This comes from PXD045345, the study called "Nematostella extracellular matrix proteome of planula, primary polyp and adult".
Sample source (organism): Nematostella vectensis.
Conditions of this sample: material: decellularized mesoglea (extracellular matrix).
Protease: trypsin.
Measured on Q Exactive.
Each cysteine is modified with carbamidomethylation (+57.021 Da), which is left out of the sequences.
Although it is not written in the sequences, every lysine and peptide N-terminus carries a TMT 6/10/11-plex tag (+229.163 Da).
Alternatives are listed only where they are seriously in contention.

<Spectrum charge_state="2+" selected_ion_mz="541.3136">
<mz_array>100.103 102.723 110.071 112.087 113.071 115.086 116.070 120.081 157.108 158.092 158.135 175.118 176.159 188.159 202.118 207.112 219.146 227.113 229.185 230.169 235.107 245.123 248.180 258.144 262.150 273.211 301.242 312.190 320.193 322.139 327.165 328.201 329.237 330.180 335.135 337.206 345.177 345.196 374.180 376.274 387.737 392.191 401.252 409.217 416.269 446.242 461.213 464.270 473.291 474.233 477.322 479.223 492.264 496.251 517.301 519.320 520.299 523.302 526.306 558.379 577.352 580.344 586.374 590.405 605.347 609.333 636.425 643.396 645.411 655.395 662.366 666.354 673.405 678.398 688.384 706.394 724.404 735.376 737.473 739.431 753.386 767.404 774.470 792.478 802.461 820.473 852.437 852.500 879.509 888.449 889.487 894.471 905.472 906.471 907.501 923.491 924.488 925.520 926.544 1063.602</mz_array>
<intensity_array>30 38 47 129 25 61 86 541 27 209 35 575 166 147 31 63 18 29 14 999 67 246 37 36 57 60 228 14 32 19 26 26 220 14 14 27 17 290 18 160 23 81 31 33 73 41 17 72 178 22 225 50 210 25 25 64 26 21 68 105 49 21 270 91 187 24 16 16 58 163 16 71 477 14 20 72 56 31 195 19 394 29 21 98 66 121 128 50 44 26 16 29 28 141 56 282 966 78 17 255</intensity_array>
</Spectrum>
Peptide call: VSGLSFSR (99%)
Modified residues: only the fixed ones
Formula: C45[13C]4H81N12[15N]O14
Precursor error: -0.4 ppm
Matched intensity: 52%
Bonds covered: 7 of 7
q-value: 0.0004
Matched peaks: [(230.169, "intact tag"), (175.118, "y1"), (120.081, "imm(F)"), (673.405, "b5"), (753.386, "y7"), (586.374, "b4"), (245.123, "y2-17"), (301.242, "a1"), (329.237, "b1"), (158.092, "y1-17"), (473.291, "b3"), (655.395, "b5-18"), (112.087, "imm(R-17)"), (820.473, "b6"), (558.379, "a4"), (792.478, "a6"), (392.191, "y3-17"), (416.269, "b2"), (666.354, "y6"), (802.461, "b6-18"), (645.411, "a5"), (262.150, "y2"), (907.501, "b7"), (479.223, "y4-17"), (879.509, "a7"), (258.144, "internal SGL"), (409.217, "y3"), (735.376, "y7-18"), (157.108, "y1-18"), (496.251, "y4"), (609.333, "y5"), (322.139, "internal SFS"), (345.177, "internal SGLS"), (889.487, "b7-18")]